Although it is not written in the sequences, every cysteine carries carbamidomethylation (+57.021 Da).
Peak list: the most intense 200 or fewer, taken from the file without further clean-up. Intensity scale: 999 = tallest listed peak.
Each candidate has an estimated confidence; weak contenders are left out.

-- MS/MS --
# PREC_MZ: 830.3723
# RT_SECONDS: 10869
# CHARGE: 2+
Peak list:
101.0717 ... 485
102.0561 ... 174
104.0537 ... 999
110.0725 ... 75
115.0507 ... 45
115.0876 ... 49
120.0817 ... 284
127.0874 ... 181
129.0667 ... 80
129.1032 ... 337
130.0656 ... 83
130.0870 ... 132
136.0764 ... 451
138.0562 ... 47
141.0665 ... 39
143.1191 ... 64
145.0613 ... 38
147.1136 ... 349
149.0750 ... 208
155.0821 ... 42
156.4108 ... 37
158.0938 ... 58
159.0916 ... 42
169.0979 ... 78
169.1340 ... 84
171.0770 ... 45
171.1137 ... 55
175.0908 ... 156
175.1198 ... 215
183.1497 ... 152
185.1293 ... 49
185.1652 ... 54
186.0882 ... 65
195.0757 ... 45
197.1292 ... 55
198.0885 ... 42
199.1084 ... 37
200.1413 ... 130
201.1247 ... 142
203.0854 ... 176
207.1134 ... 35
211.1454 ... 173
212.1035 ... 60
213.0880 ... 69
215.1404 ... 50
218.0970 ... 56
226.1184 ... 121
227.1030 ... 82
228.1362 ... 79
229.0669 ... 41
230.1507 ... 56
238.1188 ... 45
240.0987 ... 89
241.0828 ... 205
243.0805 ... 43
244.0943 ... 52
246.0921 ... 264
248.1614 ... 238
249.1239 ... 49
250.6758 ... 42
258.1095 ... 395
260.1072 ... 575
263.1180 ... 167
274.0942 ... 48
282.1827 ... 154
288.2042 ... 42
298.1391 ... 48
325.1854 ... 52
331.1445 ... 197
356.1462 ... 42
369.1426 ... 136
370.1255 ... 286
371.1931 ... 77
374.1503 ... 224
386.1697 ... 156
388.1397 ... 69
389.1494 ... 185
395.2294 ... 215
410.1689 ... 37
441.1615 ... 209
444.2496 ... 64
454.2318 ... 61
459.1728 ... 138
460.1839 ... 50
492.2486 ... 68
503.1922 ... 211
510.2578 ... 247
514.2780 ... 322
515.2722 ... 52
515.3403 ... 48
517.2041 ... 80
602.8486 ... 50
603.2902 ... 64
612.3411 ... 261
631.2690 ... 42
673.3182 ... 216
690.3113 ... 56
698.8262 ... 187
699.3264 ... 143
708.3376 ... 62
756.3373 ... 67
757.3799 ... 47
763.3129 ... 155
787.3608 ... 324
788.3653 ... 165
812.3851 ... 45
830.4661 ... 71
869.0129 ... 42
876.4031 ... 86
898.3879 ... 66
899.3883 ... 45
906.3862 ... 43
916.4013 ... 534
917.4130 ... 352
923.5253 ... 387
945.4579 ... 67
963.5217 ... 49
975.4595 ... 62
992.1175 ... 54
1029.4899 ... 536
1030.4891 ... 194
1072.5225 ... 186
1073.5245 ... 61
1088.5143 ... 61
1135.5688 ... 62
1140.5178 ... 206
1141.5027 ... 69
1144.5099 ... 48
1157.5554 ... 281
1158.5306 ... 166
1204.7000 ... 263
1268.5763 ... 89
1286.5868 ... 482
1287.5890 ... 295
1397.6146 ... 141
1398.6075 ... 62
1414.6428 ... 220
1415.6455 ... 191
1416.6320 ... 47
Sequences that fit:
  [Carbamyl]-AMQEQLENYDFTK, 99%
PTMs: carbamylation on the N-terminus | Elemental formula: C71H106N18O26S | Theoretical neutral mass: 1658.7246 Da | Precursor error: +3.3 ppm | Explained intensity: 57% | From protein: EH domain-containing protein 4 (EHD4, Q9H223) | Location: 361-373 | Organism: Homo sapiens | Residues the ladder does not order: none
Matched peaks: Q immonium (101.0717), E immonium (102.0561), M immonium (104.0537), b1 (115.0507), F immonium (120.0817), y1-H2O (129.1032), y1-NH3 (130.0870), Y immonium (136.0764), y1 (147.1136), a2 (218.0970), y2-H2O (230.1507), internal QE-H2O (240.0987), internal EN (244.0943), b2 (246.0921), y2 (248.1614), internal FT (249.1239), internal QE (258.1095), internal MQ (260.1072), internal EQL (371.1931), b3 (374.1503), internal QEQ (386.1697), internal MQE (389.1494), y3 (395.2294), y4-H2O (492.2486), b4 (503.1922), y4 (510.2578), internal MQEQ (517.2041), y5 (673.3182), y11-H2O²⁺ (698.8262), y11-H2O²⁺ isotope (699.3264), y6 (787.3608), y6 isotope (788.3653), y7-H2O (898.3879), y7-H2O isotope (899.3883), y7 (916.4013), y7 isotope (917.4130), y8 (1029.4899), y8 isotope (1030.4891), y9-NH3 (1140.5178), y9 (1157.5554), y10-H2O (1268.5763), y10 (1286.5868), y10 isotope (1287.5890), y11-NH3 (1397.6146), y11-NH3 isotope (1398.6075), y11 (1414.6428), y11 isotope (1415.6455)

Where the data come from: Sample: Homo sapiens. Protease: trypsin. Fragmentation type: HCD.